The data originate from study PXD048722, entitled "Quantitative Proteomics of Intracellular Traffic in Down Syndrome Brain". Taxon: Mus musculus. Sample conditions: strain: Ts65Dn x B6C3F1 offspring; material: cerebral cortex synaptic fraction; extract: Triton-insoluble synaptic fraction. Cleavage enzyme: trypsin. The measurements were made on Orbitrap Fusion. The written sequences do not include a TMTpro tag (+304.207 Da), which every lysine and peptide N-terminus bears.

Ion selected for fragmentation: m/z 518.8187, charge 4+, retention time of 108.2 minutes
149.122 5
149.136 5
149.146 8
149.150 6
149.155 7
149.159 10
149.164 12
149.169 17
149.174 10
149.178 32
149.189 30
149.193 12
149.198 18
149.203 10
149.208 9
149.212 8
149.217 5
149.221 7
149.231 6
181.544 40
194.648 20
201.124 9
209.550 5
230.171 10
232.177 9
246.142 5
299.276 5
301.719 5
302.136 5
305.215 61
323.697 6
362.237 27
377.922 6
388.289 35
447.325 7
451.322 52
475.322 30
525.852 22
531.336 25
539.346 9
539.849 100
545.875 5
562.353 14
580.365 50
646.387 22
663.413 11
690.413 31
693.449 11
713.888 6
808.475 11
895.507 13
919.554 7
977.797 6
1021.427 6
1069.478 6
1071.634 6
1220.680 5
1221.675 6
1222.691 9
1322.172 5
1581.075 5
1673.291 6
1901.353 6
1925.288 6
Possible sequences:
1) GLNGKVSDLEK (prob. 99%)
Modified residues: only the fixed ones | Elemental formula: C73[13C]21H161N17[15N]6O27 | Mass error: -0.1 ppm | Share of listed intensity explained: 48% | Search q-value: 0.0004 | Protein: Spectrin alpha chain, non-erythrocytic 1 (Sptan1, P16546) | Protein positions: 1953-1963 | Species: Mus musculus | Neutral mass: 2071.246 Da | Order not fixed by the main ion series: N3-G4
Annotated peaks:
m/z 302.136: int VSD
m/z 305.215: cleaved tag
m/z 362.237: b(1)
m/z 447.325: a(2)
m/z 451.322: y(1)
m/z 475.322: b(2)
m/z 531.336: b(5)-NH3²⁺
m/z 539.849: b(5)²⁺
m/z 562.353: y(2)-H2O
m/z 580.365: y(2)
m/z 646.387: b(4)
m/z 690.413: b(8)²⁺
m/z 693.449: y(3)
m/z 808.475: y(4)
m/z 895.507: y(5)